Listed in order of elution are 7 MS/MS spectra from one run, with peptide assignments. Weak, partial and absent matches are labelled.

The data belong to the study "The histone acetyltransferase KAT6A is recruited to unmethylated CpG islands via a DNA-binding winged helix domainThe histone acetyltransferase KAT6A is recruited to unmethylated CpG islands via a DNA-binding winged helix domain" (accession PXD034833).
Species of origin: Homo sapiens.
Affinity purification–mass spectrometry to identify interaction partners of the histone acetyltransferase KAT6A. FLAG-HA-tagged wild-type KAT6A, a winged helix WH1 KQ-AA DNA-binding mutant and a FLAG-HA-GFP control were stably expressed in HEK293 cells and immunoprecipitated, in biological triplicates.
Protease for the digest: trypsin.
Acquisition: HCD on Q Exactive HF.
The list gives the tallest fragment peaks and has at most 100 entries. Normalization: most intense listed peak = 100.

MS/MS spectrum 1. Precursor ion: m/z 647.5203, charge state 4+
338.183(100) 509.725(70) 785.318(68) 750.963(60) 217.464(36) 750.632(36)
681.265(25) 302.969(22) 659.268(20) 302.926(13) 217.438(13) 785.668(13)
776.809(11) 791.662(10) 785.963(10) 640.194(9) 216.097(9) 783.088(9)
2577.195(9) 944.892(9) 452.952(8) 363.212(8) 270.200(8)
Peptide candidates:
1) SQDDGGENRSRDHDYRDMDYR (very likely, 90%)
Modifications: none | Molecular formula: C101H151N37O42S | Calculated monoisotopic mass: 2586.0538 Da | Source protein: RNA-binding protein 10 (RBM10, P98175) | Order not shown by the fragments: S1-Q2, D3-D12, H13-D14, Y15-R16, D17-D19, Y20-R21
Assignments: 216.097 = b2, 338.183 = y2, 509.725 = y7^2, 659.268 = b12^2, 681.265 = y5-18, 750.632 = b19^3, 750.963 = b19^3 M+1, 776.809 = b14-17^2, 785.318 = b14^2, 944.892 = b16^2

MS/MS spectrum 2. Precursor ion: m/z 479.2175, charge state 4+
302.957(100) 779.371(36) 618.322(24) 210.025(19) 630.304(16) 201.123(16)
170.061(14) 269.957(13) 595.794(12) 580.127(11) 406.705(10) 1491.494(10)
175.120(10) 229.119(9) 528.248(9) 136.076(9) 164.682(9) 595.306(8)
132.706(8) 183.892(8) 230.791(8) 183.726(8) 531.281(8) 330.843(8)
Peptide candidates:
1) WRDTANDNEGHSDGLAR (very likely, 90%)
Modifications: none | Molecular formula: C77H116N28O30 | Calculated monoisotopic mass: 1912.8412 Da | Source protein: E3 ubiquitin-protein ligase Praja-1 (PJA1, Q8NG27) | Order not shown by the fragments: W1-A5, N6-D7, N8-E9, G10-H11, S12-A16
Assignments: 175.120 = y1, 406.705 = y8^2, 528.248 = y10^2, 618.322 = y6, 630.304 = b5

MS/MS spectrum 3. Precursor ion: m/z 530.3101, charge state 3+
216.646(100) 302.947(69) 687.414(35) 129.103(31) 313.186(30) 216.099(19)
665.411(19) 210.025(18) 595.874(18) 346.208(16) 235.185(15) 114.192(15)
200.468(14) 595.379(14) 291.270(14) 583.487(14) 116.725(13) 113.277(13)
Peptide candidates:
1) SQPSPVTVKPKPPAR (toss-up, 60%)
2) another sequence or form (toss-up, 40%)
Assignments: 216.099 = b2, 595.379 = y11^2, 665.411 = y6, 687.414 = y13^2

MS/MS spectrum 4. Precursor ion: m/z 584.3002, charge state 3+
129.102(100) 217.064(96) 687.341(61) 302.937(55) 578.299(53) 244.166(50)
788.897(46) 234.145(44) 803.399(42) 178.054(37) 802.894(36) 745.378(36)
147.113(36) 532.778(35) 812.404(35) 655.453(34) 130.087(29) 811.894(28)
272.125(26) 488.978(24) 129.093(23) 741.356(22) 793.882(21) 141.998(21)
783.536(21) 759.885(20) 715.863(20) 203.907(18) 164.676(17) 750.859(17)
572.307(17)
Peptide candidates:
1) RLSSQDVLRC[Carbamidomethyl]QSSSK (very likely, 90%)
Modifications: carbamidomethylation on C10 | Molecular formula: C69H123N25O26S | Calculated monoisotopic mass: 1749.8792 Da | Source protein: Histone acetyltransferase KAT6A (KAT6A, Q92794) | Order not shown by the fragments: R1-L2, S3-Q5, V7-S12
Assignments: 129.102 = y1-18, 130.087 = y1-17, 147.113 = y1, 234.145 = y2, 532.778 = y9^2, 572.307 = b5, 578.299 = precursor-18^3, 687.341 = b6, 715.863 = b12^2, 741.356 = y13^2, 750.859 = b13-17^2, 788.897 = y14-18^2, 793.882 = b14-18^2, 802.894 = b14^2, 803.399 = b14^2 M+1

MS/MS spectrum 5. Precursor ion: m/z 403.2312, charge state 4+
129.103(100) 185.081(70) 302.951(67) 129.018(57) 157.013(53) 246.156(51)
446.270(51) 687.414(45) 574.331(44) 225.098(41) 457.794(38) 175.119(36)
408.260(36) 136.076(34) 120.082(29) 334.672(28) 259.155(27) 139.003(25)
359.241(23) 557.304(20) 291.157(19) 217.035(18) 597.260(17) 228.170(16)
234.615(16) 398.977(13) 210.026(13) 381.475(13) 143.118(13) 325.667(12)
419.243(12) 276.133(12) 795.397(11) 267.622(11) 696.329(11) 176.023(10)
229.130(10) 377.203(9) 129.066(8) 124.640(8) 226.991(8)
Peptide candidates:
1) SHKDEVVKIQSLAR (near certain, 99%)
Modifications: none | Molecular formula: C69H120N22O22 | Calculated monoisotopic mass: 1608.8948 Da | Source protein: Ras GTPase-activating-like protein IQGAP1 (IQGAP1, P46940) | Order not shown by the fragments: K3-D4
Assignments: 175.119 = y1, 225.098 = b2, 228.170 = int(VK), 229.130 = y2-17, 234.615 = b4^2, 246.156 = y2, 359.241 = y3, 381.475 = y13^4, 398.977 = precursor-17^4, 408.260 = y7^2, 446.270 = y4, 457.794 = y8^2, 557.304 = y5-17, 574.331 = y5, 597.260 = b5, 687.414 = y6, 696.329 = b6, 795.397 = b7

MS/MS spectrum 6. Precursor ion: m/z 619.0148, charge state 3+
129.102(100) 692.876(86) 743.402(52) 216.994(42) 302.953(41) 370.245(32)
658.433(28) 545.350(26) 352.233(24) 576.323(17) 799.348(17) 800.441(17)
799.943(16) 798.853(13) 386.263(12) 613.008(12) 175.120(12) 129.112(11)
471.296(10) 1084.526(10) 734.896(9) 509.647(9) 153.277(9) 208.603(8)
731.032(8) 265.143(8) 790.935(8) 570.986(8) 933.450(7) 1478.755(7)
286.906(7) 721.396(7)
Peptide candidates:
1) GAKLTPEEEEILNKKR (very likely, 90%)
Modifications: none | Molecular formula: C80H139N23O27 | Calculated monoisotopic mass: 1854.0211 Da | Source protein: Small ribosomal subunit protein eS8 (RPS8, P62241) | Order not shown by the fragments: G1-K3, P6-E10, N13-K15
Assignments: 129.112 = Imm-R, 175.120 = y1, 352.233 = b4-18, 370.245 = b4, 386.263 = y6^2, 471.296 = b5, 545.350 = y4, 613.008 = precursor-18^3, 658.433 = y5, 692.876 = y11^2, 734.896 = y12-17^2, 743.402 = y12^2, 790.935 = y13-18^2, 799.943 = y13^2, 800.441 = y13^2 M+1, 1084.526 = b10

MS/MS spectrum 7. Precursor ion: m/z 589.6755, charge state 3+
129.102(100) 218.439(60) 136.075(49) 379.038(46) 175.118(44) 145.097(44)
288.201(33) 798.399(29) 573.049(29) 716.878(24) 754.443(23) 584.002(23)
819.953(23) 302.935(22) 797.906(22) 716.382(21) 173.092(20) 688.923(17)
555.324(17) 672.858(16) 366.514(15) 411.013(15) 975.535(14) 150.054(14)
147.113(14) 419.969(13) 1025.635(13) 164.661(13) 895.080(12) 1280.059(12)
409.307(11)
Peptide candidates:
1) KMMLTHLVVRPGLGSK (very likely, 90%)
Modifications: none | Molecular formula: C78H139N23O19S2 | Calculated monoisotopic mass: 1766.0059 Da | Order not shown by the fragments: L4-H6, L7-S15
Assignments: 129.102 = y1-18, 147.113 = y1, 584.002 = precursor-17^3, 688.923 = y13^2, 754.443 = y14^2, 819.953 = y15^2, 1025.635 = y10